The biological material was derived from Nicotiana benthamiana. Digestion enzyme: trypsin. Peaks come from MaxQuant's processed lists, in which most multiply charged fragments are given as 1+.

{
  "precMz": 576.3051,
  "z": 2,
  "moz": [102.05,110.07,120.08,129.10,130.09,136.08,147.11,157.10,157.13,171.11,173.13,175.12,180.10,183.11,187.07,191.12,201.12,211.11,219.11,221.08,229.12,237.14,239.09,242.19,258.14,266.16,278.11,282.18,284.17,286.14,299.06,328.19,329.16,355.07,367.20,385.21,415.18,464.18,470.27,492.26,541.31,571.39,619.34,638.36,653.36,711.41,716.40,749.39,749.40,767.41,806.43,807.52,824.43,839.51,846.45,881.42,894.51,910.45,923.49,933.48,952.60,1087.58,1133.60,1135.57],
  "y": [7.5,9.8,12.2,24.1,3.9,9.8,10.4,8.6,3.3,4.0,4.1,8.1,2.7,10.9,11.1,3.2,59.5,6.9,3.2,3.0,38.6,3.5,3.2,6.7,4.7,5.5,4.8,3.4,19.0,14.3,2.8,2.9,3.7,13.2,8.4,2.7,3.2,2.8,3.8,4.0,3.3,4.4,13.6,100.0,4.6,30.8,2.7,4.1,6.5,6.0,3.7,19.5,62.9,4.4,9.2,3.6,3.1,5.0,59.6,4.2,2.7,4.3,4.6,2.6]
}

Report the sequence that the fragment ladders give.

Converting the precursor at m/z 576.3051 (2+) to neutral mass gives 1150.596 Da.

y ions in order from the C-terminus, measured from water plus a proton (19.018):
y1 147.11: +128.09 = K
y2 284.17: +137.06 = H
y4 470.27: +186.10 = a gap consistent with S + V
y5 541.31: +71.04 = A
y6 638.36: +97.05 = P
y7 767.41: +129.05 = E
y8 824.43: +57.02 = G
y9 923.49: +99.06 = V
Remainder from the last y ion to MH+: 228.11 = a gap consistent with D + L/I, or E + V, or M + P

The b ions, taken from the N-terminus, build up from a proton (1.007):
b2 229.12: +228.11 = a gap consistent with D + L/I, or E + V, or M + P
b3 328.19: +99.07 = V
b4 385.21: +57.02 = G

Sequence with mass gaps: [gap 228.11]VGEPA[gap 186.10]HK.

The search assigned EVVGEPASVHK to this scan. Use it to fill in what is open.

EV accounts for the 228.11 gap (calc. 228.111).
SV accounts for the 186.10 gap (calc. 186.100).
Whole peptide: calculated 1150.598 Da, measured 1150.596.

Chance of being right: 99%
What each peak is: 102.05 (a1), 110.07 (immonium H), 129.10 (y1-H2O), 130.09 (y1-NH3), 147.11 (y1), 157.10 (internal VG), 187.07 (internal GE), 201.12 (a2), 211.11 (b2-H2O), 229.12 (b2), 237.14 (internal VH), 258.14 (internal ASV), 266.16 (y2-H2O), 284.17 (y2), 286.14 (internal VGE), 328.19 (b3), 367.20 (b4-H2O), 385.21 (b4), 470.27 (y4), 492.26 (internal PASVH), 541.31 (y5), 638.36 (y6), 749.40 (y7-H2O), 767.41 (y7), 824.43 (y8), 923.49 (y9)